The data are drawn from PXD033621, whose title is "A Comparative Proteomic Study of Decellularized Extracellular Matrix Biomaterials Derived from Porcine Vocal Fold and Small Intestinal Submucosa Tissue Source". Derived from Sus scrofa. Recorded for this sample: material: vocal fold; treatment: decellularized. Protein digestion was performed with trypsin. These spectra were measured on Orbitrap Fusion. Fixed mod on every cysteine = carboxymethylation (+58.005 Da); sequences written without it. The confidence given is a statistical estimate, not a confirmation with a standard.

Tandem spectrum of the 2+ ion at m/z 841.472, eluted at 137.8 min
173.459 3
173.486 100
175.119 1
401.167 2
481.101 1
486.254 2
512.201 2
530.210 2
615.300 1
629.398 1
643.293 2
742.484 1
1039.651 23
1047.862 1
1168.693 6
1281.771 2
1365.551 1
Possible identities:
#1 LGDDLEPSLLLLLDR: fairly high, 90%
Formula: C75H128N18O25 | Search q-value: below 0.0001 | Neutral mass: 1680.929 Da | Residues whose order the peaks leave open: L1-D4, P7-L9, L11-D14
Peak identities:
173.459 3 n/a
173.486 100 n/a
175.119 1 y1+
401.167 2 b4+
481.101 1 n/a
486.254 2 n/a
512.201 2 n/a
530.210 2 n/a
615.300 1 a6+
629.398 1 y5+
643.293 2 b6+
742.484 1 y6+
1039.651 23 y9+
1047.862 1 n/a
1168.693 6 y10+
1281.771 2 y11+
1365.551 1 n/a